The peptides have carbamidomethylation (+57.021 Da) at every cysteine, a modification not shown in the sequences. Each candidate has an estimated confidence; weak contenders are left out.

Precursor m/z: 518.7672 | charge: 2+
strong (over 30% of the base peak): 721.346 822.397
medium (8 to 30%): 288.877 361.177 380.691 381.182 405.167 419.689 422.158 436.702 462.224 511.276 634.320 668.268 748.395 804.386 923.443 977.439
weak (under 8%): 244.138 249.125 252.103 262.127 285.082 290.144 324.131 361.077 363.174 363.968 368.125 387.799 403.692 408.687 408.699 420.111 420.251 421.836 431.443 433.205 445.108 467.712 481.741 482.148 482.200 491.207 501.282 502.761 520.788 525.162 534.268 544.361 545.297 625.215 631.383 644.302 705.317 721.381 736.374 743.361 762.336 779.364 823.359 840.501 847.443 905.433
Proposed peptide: ITTSTKDDR
Reliability: 99%
Runners-up: none close
Mods: none; Chemical formula: C41H73N13O18; Precursor mass error: +0.2 ppm; Matched intensity: 40%; Protein: Prolyl endopeptidase family (CCNA_03801, A0A0H3CCK4); Position in protein: 688-696; Measured neutral mass: 1035.520 Da; Order not fixed by the main ion series: T5-K6, D8-R9
Marked peaks:
mz,ion
290.144,y2
361.177,y6 2+
405.167,y3
462.224,y8 2+
634.320,y5
721.346,y6
804.386,y7-H2O
822.397,y7
905.433,y8-H2O
923.443,y8

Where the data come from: Sample origin: Caulobacter vibrioides NA1000. Protease for the digest: trypsin. The instrument was timsTOF Pro.